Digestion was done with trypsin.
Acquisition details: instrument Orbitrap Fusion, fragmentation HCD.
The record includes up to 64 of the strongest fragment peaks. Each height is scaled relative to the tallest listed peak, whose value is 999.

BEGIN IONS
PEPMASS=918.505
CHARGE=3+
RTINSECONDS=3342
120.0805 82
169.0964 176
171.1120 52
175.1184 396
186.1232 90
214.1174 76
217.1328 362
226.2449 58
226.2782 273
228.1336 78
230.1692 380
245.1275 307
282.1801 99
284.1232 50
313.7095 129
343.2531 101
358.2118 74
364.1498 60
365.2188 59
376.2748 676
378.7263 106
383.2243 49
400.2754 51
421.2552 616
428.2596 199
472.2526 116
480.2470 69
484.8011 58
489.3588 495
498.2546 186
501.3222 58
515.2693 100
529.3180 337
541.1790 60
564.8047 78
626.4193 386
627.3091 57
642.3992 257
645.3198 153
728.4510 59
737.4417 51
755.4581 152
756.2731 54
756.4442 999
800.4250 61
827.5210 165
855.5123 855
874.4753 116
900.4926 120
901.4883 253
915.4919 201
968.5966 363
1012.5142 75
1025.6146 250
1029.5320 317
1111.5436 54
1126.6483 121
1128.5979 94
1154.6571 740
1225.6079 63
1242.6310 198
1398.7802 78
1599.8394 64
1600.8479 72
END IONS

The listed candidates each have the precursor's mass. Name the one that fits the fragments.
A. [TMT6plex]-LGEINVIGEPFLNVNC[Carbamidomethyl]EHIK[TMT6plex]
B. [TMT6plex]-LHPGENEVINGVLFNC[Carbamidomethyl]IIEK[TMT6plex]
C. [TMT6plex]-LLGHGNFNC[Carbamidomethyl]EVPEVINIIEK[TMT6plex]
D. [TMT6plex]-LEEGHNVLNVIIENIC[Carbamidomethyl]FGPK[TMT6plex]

(A)
In terms of matched b and y ions, the counts are 23 for A, 2 for B, 5 for C and 2 for D.

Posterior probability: 99%
Peaks accounted for:
  376.2748 y1
  489.3588 y2
  626.4193 y3
  313.7095 y3^2
  755.4581 y4
  915.4919 y5
  1029.5320 y6
  515.2693 y6^2
  1128.5979 y7
  564.8047 y7^2
  1242.6310 y8
  1599.8394 y11
  800.4250 y11^2
  343.2531 b1
  400.2754 b2
  529.3180 b3
  642.3992 b4
  756.4442 b5
  855.5123 b6
  968.5966 b7
  1025.6146 b8
  1154.6571 b9
  1398.7802 b11
  737.4417 y4-18
  1012.5142 y6-17
  1225.6079 y8-17
  501.3222 a3
  728.4510 a5
  827.5210 a6
  171.1120 IG internal
  186.1232 NV-28 internal
  214.1174 NV internal
  217.1328 PF-28 internal
  228.1336 IN internal
  245.1275 PF internal
  284.1232 GEP internal
  358.2118 PFL internal
  472.2526 PFLN internal
  541.1790 NC[Carbamidomethyl]EH internal
  120.0805 Imm-F
  230.1692 whole tag
  1600.8479 y11 isotope